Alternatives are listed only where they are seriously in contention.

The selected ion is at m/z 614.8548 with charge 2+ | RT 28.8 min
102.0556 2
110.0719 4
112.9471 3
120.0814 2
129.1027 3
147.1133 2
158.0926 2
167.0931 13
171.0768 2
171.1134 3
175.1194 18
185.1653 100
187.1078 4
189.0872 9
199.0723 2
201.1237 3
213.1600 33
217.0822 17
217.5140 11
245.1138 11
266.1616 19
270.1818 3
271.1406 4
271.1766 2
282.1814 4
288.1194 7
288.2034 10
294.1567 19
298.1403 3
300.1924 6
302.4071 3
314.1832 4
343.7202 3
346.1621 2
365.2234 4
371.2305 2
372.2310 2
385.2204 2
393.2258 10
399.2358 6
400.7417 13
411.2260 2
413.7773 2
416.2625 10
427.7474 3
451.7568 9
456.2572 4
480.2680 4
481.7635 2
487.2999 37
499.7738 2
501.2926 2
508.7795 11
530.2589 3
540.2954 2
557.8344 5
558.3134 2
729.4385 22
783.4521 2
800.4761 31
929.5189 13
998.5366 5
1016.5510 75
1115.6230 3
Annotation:
y1 +R: 175.1194
y2 +L: 288.2034
y3 +Q: 416.2625
y4 +A: 487.2999
y5 +K[+114.0429]: 729.4385
y5^2: 365.2234
y6 +A: 800.4761
y6^2: 400.7417
y7 +E: 929.5189
y8 +S: 1016.5510
y8^2: 508.7795
y9 +V: 1115.6230
y9^2: 558.3134
b2 +LV: 213.1600
b3 +S: 300.1924
y1-NH3: 158.0926
y2-NH3: 271.1766
y3-NH3: 399.2358
y6-NH3: 783.4521
y7-H2O^2: 456.2572
y8-H2O: 998.5366
y8-H2O^2: 499.7738
b3-H2O: 282.1814
b4-H2O: 411.2260
a2: 185.1653
int. VS: 187.1078
int. SE-CO: 189.0872
int. SE-H2O: 199.0723
int. SE: 217.0822
int. SEA: 288.1194
int. AK[+114.0429]: 314.1832
int. AK[+114.0429]A: 385.2204
int. SEAK[+114.0429]: 530.2589
E immonium: 102.0556
What it could be:
1) LVSEAK[+114.0429]AQLR (99%)
PTMs: a diglycine remnant of ubiquitin on K6
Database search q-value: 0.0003
Organism: Homo sapiens
Measured neutral mass: 1227.695 Da
Order not shown by the fragments: none

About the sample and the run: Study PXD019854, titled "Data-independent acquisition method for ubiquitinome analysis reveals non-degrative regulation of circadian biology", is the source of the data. The sample under study is from Homo sapiens. The sample: strain: U2OS; material: cells; treatment: MG132 (proteasome inhibitor); dose: 10 µM; time: 4 h; medium: DMEM with 10% fetal bovine serum; extract: diGly (K-ε-GG) antibody enrichment; fraction: pool P2. The proteins underwent trypsin digestion. The instrument was Q Exactive, and the fragmentation method was HCD.